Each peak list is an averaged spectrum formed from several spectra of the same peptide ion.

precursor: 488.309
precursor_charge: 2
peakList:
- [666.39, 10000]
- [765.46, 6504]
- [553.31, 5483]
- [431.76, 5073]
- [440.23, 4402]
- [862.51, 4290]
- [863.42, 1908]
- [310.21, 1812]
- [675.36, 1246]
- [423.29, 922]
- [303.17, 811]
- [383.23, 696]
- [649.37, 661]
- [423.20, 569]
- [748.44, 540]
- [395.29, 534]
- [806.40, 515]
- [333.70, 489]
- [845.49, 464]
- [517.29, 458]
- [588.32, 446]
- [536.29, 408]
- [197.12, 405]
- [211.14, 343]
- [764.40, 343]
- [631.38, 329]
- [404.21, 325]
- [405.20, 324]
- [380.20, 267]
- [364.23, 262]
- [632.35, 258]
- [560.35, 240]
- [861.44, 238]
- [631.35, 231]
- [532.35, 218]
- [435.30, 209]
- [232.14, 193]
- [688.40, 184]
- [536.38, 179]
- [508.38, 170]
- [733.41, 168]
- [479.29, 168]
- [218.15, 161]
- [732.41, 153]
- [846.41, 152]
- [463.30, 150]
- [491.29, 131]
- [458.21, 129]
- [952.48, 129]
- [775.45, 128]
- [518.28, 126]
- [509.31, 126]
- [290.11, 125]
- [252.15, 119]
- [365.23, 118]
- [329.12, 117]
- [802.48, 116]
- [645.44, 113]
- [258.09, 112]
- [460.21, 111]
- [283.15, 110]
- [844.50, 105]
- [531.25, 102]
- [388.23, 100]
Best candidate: IPVLLHAGR (99%)
Chemical formula: C45H78N14O10
Explained intensity: 83%
Order not fixed by the main ion series: G8-R9
Fragment annotation:
ion	m/z
y6	666.39
y7	765.46
y5	553.31
y8++	431.76
y4	440.23
y8	862.51
b3	310.21
b4	423.29
y3	303.17
y7++	383.23
y6-NH3	649.37
y4-NH3	423.20
y7-NH3	748.44
a4	395.29
y6++	333.70
y8-NH3	845.49
y5-NH3	536.29
internal PV	197.12
b2	211.14
internal PVLLHA	631.38
internal LLH	364.23
internal PVLLH	560.35
y2	232.14
b5	536.38
a5	508.38
precursor-H2O++	479.29
internal VLLH	463.30
internal LLH 13C	365.23

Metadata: The sample derives from Zea mays. Ions fragmented via CID.